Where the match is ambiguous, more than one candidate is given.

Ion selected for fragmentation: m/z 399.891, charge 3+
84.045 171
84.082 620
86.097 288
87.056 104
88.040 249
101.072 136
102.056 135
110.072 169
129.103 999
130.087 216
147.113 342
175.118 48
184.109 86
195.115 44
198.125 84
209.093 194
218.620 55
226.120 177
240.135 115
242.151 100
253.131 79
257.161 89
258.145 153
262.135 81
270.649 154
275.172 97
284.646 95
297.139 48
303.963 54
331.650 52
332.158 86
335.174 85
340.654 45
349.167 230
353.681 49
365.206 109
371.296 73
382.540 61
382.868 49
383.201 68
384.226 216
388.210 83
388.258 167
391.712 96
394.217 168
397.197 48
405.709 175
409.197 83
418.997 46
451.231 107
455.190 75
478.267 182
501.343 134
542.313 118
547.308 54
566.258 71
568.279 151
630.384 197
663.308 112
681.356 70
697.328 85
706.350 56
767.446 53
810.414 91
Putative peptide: NKSTHEILQK (99%)
Theoretical neutral mass: 1196.6513 Da
Intensity explained: 69%
Bonds covered: 8 of 9
Neutral mass: 1196.651 Da
Explained peaks: 147.113 (y1); 275.172 (y2); 388.258 (y3); 501.343 (y4); 630.384 (y5); 767.446 (y6); 384.226 (y6++); 478.267 (y8++); 542.313 (y9++); 568.279 (b5); 284.646 (b5++); 697.328 (b6); 349.167 (b6++); 810.414 (b7); 405.709 (b7++); 129.103 (y1-H2O); 130.087 (y1-NH3); 257.161 (y2-H2O); 258.145 (y2-NH3); 226.120 (b2-NH3); 340.654 (b6-NH3++); 397.197 (b7-NH3++); 87.056 (a1); 394.217 (p-NH3+++); 242.151 (int. LQ); 455.190 (int. STHE); 84.045 (immonium E-H2O); 84.082 (immonium K-NH3); 86.097 (immonium L/I); 101.072 (immonium Q); 102.056 (immonium E); 110.072 (immonium H)
Probably mixed in: RHDKPDFER/3 at m/z 400.53, with 175.118 (y1); 409.197 (b3); 451.231 (y3); 566.258 (y4); 663.308 (y5)

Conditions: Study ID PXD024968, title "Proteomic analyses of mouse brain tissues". This sample is of Mus musculus origin. The proteins underwent trypsin digestion. Note that the data were acquired on Q Exactive HF with HCD fragmentation.